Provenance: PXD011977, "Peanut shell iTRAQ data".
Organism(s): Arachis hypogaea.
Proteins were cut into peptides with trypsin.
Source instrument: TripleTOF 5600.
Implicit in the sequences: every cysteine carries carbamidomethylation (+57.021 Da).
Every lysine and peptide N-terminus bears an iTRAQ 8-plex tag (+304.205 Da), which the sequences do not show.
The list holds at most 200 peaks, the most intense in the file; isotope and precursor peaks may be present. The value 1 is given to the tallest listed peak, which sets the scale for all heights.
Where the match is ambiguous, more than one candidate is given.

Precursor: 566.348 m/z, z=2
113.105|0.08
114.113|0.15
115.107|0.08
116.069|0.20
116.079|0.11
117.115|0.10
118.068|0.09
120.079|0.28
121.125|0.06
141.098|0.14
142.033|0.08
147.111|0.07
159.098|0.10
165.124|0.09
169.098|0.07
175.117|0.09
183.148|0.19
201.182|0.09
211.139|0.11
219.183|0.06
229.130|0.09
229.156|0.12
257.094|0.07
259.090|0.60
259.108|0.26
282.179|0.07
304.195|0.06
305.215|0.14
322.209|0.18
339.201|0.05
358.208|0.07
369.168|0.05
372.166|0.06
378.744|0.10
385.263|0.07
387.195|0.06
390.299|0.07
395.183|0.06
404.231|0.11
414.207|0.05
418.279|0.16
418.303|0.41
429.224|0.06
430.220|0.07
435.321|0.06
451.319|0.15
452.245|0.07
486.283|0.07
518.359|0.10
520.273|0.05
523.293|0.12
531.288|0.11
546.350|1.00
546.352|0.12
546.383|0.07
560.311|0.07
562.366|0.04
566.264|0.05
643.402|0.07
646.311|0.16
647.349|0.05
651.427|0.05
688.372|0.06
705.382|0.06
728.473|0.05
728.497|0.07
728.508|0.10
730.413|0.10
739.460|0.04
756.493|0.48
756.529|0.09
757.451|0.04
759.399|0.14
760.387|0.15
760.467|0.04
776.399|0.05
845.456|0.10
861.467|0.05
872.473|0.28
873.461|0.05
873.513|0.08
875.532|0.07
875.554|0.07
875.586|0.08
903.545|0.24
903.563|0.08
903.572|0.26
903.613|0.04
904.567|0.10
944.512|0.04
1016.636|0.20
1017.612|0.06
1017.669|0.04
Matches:
#1 IQPLFLP	95%
Modifications: only the fixed ones; Molecular formula: C49[13C]7H90N11[15N]O12; Monoisotopic mass: 1130.7006 Da; Measured neutral mass: 1130.681 Da; Order taken from the database: none
Marked peaks:
| m/z | ion |
|---|---|
| 229.156 | y2 |
| 418.303 | b1 |
| 546.352 | b2 |
| 643.402 | b3 |
| 756.493 | b4 |
| 903.563 | b5 |
| 1016.636 | b6 |
| 358.208 | y3-H2O |
| 739.460 | b4-NH3 |
| 390.299 | a1 |
| 518.359 | a2 |
| 728.497 | a4 |
| 305.215 | tag ion |
| 113.105 | reporter ion |
| 114.113 | reporter ion |
| 115.107 | reporter ion |
| 117.115 | reporter ion |